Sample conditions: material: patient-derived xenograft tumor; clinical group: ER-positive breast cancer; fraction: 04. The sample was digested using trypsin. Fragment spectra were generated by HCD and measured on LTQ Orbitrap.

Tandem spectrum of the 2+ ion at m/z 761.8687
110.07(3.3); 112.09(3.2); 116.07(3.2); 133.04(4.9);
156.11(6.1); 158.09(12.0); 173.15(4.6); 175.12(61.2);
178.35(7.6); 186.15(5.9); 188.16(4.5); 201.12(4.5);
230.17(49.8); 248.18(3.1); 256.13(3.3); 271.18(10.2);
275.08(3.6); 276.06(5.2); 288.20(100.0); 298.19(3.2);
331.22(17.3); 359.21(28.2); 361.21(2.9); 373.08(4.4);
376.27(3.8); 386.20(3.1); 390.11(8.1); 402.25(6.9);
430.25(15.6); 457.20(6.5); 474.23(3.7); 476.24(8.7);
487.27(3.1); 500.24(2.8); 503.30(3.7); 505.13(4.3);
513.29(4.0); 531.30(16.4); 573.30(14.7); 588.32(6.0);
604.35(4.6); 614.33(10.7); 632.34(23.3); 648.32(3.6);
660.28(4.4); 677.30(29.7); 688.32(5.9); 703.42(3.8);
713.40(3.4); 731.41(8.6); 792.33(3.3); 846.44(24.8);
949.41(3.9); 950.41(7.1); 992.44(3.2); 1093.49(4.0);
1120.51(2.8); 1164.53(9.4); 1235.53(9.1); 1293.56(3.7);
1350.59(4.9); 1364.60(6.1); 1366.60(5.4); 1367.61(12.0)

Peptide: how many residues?
11 residues long.

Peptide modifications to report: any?
Yes, this peptide has a TMT 6/10/11-plex tag on the N-terminus and carbamidomethylation on C7.

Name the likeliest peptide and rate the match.
[TMT6plex]-EATTVDC[Carbamidomethyl]NDLR (prob. 99%)

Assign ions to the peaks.
112.09 is imm R-NH3; 133.04 is imm C(cam); 158.09 is y1-NH3; 175.12 is y1; 201.12 is int TV; 230.17 is tag ion; 271.18 is y2-NH3; 275.08 is int C[Carbamidomethyl]N; 276.06 is int DC[Carbamidomethyl]; 288.20 is y2; 331.22 is a1; 359.21 is b1; 386.20 is y3-NH3; 390.11 is int DC[Carbamidomethyl]N; 402.25 is a2; 430.25 is b2; 500.24 is y4-NH3; 503.30 is a3; 505.13 is int DC[Carbamidomethyl]ND; 513.29 is b3-H2O; 531.30 is b3; 604.35 is a4; 614.33 is b4-H2O; 632.34 is b4; 660.28 is y5-NH3; 677.30 is y5; 703.42 is a5; 713.40 is b5-H2O; 731.41 is b5; 792.33 is y6; 846.44 is b6; 992.44 is y8; 1093.49 is y9; 1120.51 is b8; 1164.53 is y10; 1235.53 is b9